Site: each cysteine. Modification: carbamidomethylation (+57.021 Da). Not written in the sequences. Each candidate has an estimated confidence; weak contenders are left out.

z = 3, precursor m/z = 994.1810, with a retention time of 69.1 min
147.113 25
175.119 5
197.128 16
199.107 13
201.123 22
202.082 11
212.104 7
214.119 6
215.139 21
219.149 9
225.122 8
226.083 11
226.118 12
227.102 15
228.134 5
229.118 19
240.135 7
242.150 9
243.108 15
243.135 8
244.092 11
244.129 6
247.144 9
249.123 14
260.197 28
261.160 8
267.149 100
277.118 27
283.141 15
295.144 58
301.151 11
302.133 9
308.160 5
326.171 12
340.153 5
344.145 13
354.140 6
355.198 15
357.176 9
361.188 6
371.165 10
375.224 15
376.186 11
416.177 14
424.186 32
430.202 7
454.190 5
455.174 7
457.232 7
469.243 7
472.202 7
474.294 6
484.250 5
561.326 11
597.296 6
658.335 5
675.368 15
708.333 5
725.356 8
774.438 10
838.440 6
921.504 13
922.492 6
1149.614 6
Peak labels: 147.113 is y1, 260.197 is y2, 375.224 is y3, 474.294 is y4, 561.326 is y5, 675.368 is y6, 774.438 is y7, 921.504 is y8, 1149.614 is y10, 295.144 is b2, 424.186 is b3, 658.335 is y6-NH3, 267.149 is a2, 283.141 is internal-VNS-H2O, 301.151 is internal-VNS, 302.133 is internal-SVD, 344.145 is internal-DLD, 355.198 is internal-PEK, 357.176 is internal-LQD, 361.188 is internal-FVN, 371.165 is internal-NQQ, 376.186 is internal-DIF, 416.177 is internal-NSVD, 457.232 is internal-DLDI, 469.243 is internal-PEKN, 472.202 is internal-QDLD, 484.250 is internal-NQQL, 597.296 is internal-PEKNQ, 725.356 is internal-PEKNQQ
Top hit: FFEITPEKNQQLQDLDIFVNSVDIK
Reliability: 0.75
Next best: FFELTPEKNQQLQDLDLFVNSVDLK (confidence 0.15)
The sequence fits with Ile and with Leu.
Precursor neutral mass: 2979.521 Da

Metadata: Proteolytic enzyme: trypsin. The fragments were produced by HCD.